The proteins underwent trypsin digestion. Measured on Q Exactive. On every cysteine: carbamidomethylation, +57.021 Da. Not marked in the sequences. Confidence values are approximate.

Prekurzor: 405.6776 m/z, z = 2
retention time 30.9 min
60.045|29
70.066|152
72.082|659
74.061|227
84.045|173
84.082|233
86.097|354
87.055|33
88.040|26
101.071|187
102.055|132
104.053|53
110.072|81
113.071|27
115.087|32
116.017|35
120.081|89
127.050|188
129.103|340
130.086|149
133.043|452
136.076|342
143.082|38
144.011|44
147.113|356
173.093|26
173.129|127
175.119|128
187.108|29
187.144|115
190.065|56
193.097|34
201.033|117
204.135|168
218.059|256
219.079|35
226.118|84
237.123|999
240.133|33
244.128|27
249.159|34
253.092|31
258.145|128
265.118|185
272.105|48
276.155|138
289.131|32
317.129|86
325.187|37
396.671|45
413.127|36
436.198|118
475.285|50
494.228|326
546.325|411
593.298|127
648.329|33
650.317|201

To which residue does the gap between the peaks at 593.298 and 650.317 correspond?
The match is glycine (G): gap 57.019, residue mass 57.021.

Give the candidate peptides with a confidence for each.
1. CGVSMEK [almost certain, 99%]

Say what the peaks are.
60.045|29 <S immonium>
70.066|152 <?>
72.082|659 <V immonium>
74.061|227 <?>
84.045|173 <E-H2O immonium>
84.082|233 <K-NH3 immonium>
86.097|354 <?>
87.055|33 <?>
88.040|26 <?>
101.071|187 <?>
102.055|132 <E immonium>
104.053|53 <M immonium>
110.072|81 <?>
113.071|27 <?>
115.087|32 <?>
116.017|35 <?>
120.081|89 <?>
127.050|188 <?>
129.103|340 <y1-H2O>
130.086|149 <y1-NH3>
133.043|452 <a1>
136.076|342 <?>
143.082|38 <?>
144.011|44 <?>
147.113|356 <y1>
173.093|26 <?>
173.129|127 <?>
175.119|128 <?>
187.108|29 <?>
187.144|115 <?>
190.065|56 <a2>
193.097|34 <?>
201.033|117 <?>
204.135|168 <?>
218.059|256 <b2>
219.079|35 <?>
226.118|84 <internal GVS-H2O>
237.123|999 <?>
240.133|33 <?>
244.128|27 <internal GVS>
249.159|34 <?>
253.092|31 <?>
258.145|128 <y2-H2O>
265.118|185 <?>
272.105|48 <?>
276.155|138 <y2>
289.131|32 <a3>
317.129|86 <b3>
325.187|37 <?>
396.671|45 <precursor-H2O++>
413.127|36 <?>
436.198|118 <?>
475.285|50 <?>
494.228|326 <y4>
546.325|411 <?>
593.298|127 <y5>
648.329|33 <?>
650.317|201 <y6>

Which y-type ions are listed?
y1, y2, y4, y5 and y6.

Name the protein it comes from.
fructose-bisphosphate aldolase (THAPSDRAFT_270288, B8C631, Thalassiosira pseudonana), residues 343 to 349.

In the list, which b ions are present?
b2 and b3.

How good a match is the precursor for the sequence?
Against the calculated m/z of 405.6779, the error is -0.6 ppm.